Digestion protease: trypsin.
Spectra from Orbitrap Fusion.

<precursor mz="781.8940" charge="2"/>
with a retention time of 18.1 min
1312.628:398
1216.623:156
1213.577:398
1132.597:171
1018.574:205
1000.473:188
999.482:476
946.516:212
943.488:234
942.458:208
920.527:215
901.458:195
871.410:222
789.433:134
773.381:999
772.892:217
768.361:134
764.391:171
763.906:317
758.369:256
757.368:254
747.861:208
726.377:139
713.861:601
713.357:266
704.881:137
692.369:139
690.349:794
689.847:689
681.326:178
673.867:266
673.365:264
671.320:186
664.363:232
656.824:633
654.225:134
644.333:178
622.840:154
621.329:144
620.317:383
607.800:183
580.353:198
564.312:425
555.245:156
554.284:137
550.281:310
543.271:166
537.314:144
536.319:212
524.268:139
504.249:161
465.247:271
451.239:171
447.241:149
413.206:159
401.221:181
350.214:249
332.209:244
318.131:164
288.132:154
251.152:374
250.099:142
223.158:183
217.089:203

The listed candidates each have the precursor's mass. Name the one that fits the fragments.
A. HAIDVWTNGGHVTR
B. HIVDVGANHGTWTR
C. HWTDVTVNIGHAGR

Answer: B, HIVDVGANHGTWTR.

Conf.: almost certain, 99%
Explained peaks: 223.16 is a_2; 251.15 is b_2; 288.13 is TW internal; 332.21 is b_3-H2O; 350.21 is b_3; 447.24 is b_4-H2O; 465.25 is b_4; 536.32 is a_5; 564.31 is b_5; 620.32 is y_5; 621.33 is b_6; 656.82 is y_12++; 692.37 is b_7; 713.36 is y_13++; 757.37 is y_6; 772.89 is precursor-H2O++; 773.38 is precursor-NH3++; 871.41 is y_7; 942.46 is y_8; 943.49 is b_9; 999.48 is y_9; 1213.58 is y_11; 1312.63 is y_12